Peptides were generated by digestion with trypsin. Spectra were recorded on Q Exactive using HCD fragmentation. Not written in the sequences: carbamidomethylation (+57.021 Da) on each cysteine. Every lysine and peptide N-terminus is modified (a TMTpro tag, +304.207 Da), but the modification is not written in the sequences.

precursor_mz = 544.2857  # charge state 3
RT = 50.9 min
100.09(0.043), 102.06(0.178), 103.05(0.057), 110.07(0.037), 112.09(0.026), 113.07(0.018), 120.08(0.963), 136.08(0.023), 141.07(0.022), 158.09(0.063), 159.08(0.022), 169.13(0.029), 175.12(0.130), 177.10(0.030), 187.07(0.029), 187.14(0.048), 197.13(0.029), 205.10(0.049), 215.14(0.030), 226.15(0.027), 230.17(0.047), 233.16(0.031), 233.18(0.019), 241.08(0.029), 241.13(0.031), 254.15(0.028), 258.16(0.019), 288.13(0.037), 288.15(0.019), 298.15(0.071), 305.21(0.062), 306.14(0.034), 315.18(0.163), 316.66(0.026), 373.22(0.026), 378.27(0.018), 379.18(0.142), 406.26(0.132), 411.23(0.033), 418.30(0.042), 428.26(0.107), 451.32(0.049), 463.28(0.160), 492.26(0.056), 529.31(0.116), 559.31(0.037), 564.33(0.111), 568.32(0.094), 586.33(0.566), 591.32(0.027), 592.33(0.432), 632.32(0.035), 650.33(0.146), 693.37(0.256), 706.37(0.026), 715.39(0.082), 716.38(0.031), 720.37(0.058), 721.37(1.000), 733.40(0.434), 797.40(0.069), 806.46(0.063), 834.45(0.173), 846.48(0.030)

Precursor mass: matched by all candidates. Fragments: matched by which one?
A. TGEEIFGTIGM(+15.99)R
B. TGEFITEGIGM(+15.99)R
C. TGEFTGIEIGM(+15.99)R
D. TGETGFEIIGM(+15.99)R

It's A: TGEEIFGTIGM(+15.99)R. Match counts for b and y ions: 10 for A, 6 for B, 6 for C and 7 for D.

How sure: almost certain, 99%
Explained peaks: imm E (102.06), imm R-NH3 (112.09), imm F (120.08), internal GT-H2O (141.07), y1-NH3 (158.09), internal GT (159.08), y1 (175.12), internal FG-CO (177.10), internal GE (187.07), internal TI-CO (187.14), internal TI-H2O (197.13), internal FG (205.10), internal TI (215.14), y2-CH4SO (258.16), internal FGT-H2O (288.13), y5-H2O 2+ (288.15), intact tag (305.21), internal FGT (306.14), y3-CH4SO (315.18), y6-H2O 2+ (316.66), a1 (378.27), y3 (379.18), b1 (406.26), y4-CH4SO (428.26), b2 (463.28), y4 (492.26), y5-CH4SO (529.31), a3 (564.33), y6-CH4SO (586.33), b3 (592.33), y6-H2O (632.32), y6 (650.33), a4 (693.37), b4 (721.37), y7-CH4SO (733.40), y7 (797.40), a5 (806.46), b5 (834.45), y8-CH4SO (846.48)